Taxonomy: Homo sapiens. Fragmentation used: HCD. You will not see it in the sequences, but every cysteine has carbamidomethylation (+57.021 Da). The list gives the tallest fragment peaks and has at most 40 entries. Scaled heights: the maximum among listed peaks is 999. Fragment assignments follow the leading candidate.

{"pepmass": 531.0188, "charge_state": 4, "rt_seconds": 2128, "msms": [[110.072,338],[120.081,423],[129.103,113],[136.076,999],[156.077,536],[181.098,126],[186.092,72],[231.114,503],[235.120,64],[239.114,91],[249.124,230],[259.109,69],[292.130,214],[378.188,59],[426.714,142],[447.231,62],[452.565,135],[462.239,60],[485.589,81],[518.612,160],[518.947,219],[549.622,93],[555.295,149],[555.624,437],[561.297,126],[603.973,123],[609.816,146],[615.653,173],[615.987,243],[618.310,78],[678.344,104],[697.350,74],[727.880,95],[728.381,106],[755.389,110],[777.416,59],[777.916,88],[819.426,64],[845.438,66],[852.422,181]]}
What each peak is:
| m/z | ion |
|---|---|
| 156.077 | y(1) +H |
| 618.310 | y(5) |
| 378.188 | y(6)^2 +H |
| 852.422 | y(7) +P |
| 426.714 | y(7)^2 |
| 609.816 | y(10)^2 +THK |
| 678.344 | y(11)^2 +H |
| 452.565 | y(11)^3 |
| 727.880 | y(12)^2 +V |
| 485.589 | y(12)^3 |
| 777.416 | y(13)^2 +V |
| 518.612 | y(13)^3 |
| 561.297 | y(14)^3 +Q |
| 615.653 | y(15)^3 +Y |
| 259.109 | b(2)-18 |
| 249.124 | a(2) |
| 235.120 | int. PH |
| 239.114 | int. HT |
| 292.130 | int. YQ |
| 697.350 | int. PHFMAL |
| 110.072 | immonium H |
| 120.081 | immonium F |
| 136.076 | immonium Y |
| 518.947 | y(13)^3 M+1 |
| 615.987 | y(15)^3 M+1 |
| 728.381 | y(12)^2 M+1 |
| 777.916 | y(13)^2 M+1 |
Matches: {"EFYQVVHTHKPHFMALH": "confident"}
PTMs: none
Formula: C100H141N27O23S
Precursor mass error: +2.2 ppm
Protein: Inositol polyphosphate-5-phosphatase A (INPP5A, Q14642)
Precursor neutral mass: 2120.046 Da